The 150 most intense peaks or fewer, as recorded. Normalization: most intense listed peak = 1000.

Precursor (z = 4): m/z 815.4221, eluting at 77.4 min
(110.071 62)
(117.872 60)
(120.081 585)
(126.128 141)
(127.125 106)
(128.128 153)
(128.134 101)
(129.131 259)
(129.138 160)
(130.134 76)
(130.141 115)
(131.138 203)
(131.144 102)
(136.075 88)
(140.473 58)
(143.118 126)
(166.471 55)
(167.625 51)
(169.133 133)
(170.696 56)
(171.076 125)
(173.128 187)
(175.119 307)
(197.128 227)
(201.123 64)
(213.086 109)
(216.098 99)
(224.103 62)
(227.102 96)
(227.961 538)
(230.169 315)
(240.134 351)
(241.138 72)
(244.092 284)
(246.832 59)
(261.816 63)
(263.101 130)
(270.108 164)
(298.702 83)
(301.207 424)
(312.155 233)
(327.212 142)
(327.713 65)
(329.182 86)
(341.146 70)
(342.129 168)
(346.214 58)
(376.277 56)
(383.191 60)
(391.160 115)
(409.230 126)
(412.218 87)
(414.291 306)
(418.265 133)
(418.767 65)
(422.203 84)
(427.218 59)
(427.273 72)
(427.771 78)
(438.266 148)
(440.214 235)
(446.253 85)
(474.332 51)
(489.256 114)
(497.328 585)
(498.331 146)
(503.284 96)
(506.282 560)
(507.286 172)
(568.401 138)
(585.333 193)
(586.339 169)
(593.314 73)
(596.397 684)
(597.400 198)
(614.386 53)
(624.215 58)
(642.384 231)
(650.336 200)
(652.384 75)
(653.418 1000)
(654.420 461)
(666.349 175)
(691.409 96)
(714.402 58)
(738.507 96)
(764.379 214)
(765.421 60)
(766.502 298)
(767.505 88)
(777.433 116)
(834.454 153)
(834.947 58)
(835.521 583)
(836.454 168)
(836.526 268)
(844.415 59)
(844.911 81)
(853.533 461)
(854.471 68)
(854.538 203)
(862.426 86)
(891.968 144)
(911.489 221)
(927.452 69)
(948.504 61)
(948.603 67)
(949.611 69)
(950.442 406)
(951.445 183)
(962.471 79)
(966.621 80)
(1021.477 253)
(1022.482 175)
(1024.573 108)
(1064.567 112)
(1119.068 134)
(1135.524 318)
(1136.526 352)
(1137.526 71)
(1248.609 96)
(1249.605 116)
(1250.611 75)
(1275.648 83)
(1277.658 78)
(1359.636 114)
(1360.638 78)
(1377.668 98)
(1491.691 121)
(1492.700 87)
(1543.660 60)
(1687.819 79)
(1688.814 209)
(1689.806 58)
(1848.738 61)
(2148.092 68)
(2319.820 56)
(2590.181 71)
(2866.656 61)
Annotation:
175.119,y1
409.230,y3
506.282,y4
593.314,y5
650.336,y6
764.379,y7
950.442,y9
1021.477,y10
1135.524,y11
1248.609,y12
1491.691,y14
1687.819,y16
844.415,y16(2+)
301.207,b1
497.328,b3
596.397,b4
653.418,b5
766.502,b6
853.533,b7
966.621,b8
489.256,y4-NH3
1359.636,y13-NH3
835.521,b7-H2O
948.603,b8-H2O
568.401,a4
738.507,a6
169.133,internal PV-CO
173.128,internal IS-CO
197.128,internal PV
201.123,internal IS
216.098,internal AGS
244.092,internal DQ
263.101,internal FD
312.155,internal PVD
391.160,internal FDQ
440.214,internal PVDQ
110.071,H immonium
120.081,F immonium
230.169,cleaved tag
126.128,tag reporter
127.125,tag reporter
128.128,tag reporter
128.134,tag reporter
129.131,tag reporter
129.138,tag reporter
130.134,tag reporter
130.141,tag reporter
131.138,tag reporter
131.144,tag reporter
498.331,b3+i
507.286,y4+i
597.400,b4+i
654.420,b5+i
767.505,b6+i
836.526,b7-H2O+i
844.911,y16(2+)+i
854.538,b7+i
949.611,b8-H2O+i
951.445,y9+i
1022.482,y10+i
1136.526,y11+i
1137.526,y11+2i
1249.605,y12+i
1250.611,y12+2i
1360.638,y13-NH3+i
1492.700,y14+i
Assignment: (tmt)-APVVGISIFDQAGSPVDQLNAGENGSPPHR
Confidence in the match: 0.99
Formula: C139[13C]4H225N40[15N]O46; Theoretical neutral mass: 3257.6632 Da; Error: -1.2 ppm; Matched intensity: 65%; Bonds covered: 19 of 29; Protein: Lethal(2) giant larvae protein (l(2)gl, P08111); Protein positions: 783-812; Species: Drosophila melanogaster; Observed mass: 3257.659 Da; Order not fixed by the main ion series: P2-V3, F9-S14, P15-V16, D17-Q18, G22-E23, P28-H29

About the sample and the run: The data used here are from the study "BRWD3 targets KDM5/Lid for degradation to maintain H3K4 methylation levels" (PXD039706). organism=Drosophila melanogaster. Proteolysis was carried out with trypsin. Fragmentation was carried out by HCD, with Orbitrap Fusion as the instrument.